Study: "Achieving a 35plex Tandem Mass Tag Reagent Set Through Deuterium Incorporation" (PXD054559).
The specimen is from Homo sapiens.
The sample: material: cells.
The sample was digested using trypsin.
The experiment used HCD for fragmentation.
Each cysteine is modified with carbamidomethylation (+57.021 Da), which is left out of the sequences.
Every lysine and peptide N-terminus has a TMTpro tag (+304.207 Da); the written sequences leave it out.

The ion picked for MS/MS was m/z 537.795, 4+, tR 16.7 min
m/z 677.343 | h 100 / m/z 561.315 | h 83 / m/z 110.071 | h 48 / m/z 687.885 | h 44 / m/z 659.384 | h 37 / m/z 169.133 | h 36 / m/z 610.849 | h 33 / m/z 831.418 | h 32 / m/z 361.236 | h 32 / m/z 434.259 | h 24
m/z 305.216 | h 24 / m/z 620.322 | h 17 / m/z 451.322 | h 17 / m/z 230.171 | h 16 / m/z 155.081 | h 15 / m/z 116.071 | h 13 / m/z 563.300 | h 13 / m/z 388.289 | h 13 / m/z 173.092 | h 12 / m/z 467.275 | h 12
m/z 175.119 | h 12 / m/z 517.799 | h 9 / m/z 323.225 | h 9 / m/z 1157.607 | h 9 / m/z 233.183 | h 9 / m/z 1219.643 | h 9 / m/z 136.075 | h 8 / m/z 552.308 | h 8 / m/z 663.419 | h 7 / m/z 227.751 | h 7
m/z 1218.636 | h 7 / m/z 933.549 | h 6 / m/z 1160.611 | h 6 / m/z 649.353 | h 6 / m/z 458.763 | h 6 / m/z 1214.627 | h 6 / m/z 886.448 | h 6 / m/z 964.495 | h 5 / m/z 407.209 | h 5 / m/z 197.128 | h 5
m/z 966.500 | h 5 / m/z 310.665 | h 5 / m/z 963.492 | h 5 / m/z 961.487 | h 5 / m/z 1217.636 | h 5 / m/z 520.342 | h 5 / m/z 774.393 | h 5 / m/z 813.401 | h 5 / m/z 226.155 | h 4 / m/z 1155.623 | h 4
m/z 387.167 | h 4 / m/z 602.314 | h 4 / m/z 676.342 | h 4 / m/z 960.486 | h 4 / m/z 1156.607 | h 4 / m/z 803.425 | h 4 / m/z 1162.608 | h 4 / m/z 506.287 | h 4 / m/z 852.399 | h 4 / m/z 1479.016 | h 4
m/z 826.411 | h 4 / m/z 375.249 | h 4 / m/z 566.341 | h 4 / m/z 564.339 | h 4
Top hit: EEGGPGPVSTPDNRK 99%
Chemical formula: C79[13C]14H152N22[15N]4O31 | Cleavages seen: 12 of 14 | From protein: E3 ubiquitin-protein ligase BRE1B (RNF40, O75150) | Position in protein: 548-562 | Organism: Homo sapiens | Observed mass: 2147.151 Da | Stretches of unproven order: P11-D12, N13-R14
Fragment annotation:
b4 677.343
y7 2+ 561.315
y10 2+ 687.885
y9 2+ 659.384
internal PV-CO 169.133
y8 2+ 610.849
b6 831.418
y3 2+ 361.236
b1 434.259
intact tag 305.216
b3 620.322
y1 451.322
internal GP 155.081
b2 563.300
y5 2+ 467.275
y6 2+ 517.799
y7-H2O 2+ 552.308
y5 933.549
a4 649.353
y5-NH3 2+ 458.763
internal PV 197.128
b5 774.393
b6-H2O 813.401
b3-H2O 602.314
a6 803.425